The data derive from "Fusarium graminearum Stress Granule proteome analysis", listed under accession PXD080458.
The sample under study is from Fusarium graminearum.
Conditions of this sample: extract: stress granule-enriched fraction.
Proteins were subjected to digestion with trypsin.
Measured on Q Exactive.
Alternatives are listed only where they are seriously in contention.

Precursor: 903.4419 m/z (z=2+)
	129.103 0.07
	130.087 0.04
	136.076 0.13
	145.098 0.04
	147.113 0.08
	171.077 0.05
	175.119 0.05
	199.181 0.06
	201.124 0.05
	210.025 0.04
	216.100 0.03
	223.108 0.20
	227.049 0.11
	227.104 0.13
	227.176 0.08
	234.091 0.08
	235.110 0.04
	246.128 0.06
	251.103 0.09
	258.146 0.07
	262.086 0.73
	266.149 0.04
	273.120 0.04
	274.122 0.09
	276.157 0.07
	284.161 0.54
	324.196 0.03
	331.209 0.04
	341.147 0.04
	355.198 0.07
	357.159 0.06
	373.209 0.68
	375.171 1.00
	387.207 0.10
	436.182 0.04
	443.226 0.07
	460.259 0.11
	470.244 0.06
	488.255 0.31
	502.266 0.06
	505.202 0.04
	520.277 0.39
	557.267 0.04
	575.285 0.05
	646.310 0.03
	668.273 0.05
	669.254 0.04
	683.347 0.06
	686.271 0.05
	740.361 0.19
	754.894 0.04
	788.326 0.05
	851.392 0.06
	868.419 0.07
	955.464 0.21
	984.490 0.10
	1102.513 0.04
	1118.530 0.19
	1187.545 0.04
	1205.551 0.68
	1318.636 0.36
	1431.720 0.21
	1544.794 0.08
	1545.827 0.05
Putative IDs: {"TC(+57.02)LLISYSQGYFPEK": "confident"}
Calculated monoisotopic mass: 1804.8706 Da; Precursor mass error: -0.7 ppm; Explained intensity: 81%; Bond coverage: 13 of 14; Protein match: Uncharacterized protein (FUG_LOCUS431662, A0A2H3FHS0); Residues the ladder does not order: T1-C2
Fragment assignments: 129.103 -> y1-H2O, 130.087 -> y1-NH3, 136.076 -> imm(Y), 147.113 -> y1, 199.181 -> int(LL-CO), 201.124 -> int(IS), 216.100 -> int(SQ), 223.108 -> int(SY-CO), 227.104 -> int(PE), 227.176 -> int(LL), 234.091 -> a2, 246.128 -> int(C(+57.02)L-CO), 251.103 -> int(SY), 258.146 -> y2-H2O, 262.086 -> b2, 273.120 -> int(SQG), 274.122 -> int(C(+57.02)L), 276.157 -> y2, 355.198 -> y3-H2O, 357.159 -> b3-H2O, 373.209 -> y3, 375.171 -> b3, 387.207 -> int(C(+57.02)LL), 436.182 -> int(YSQG), 460.259 -> a4, 470.244 -> b4-H2O, 488.255 -> b4, 502.266 -> y4-H2O, 520.277 -> y4, 683.347 -> y5, 740.361 -> y6, 851.392 -> y7-NH3, 868.419 -> y7, 955.464 -> y8, 1118.530 -> y9, 1187.545 -> y10-H2O, 1205.551 -> y10, 1318.636 -> y11, 1431.720 -> y12, 1544.794 -> y13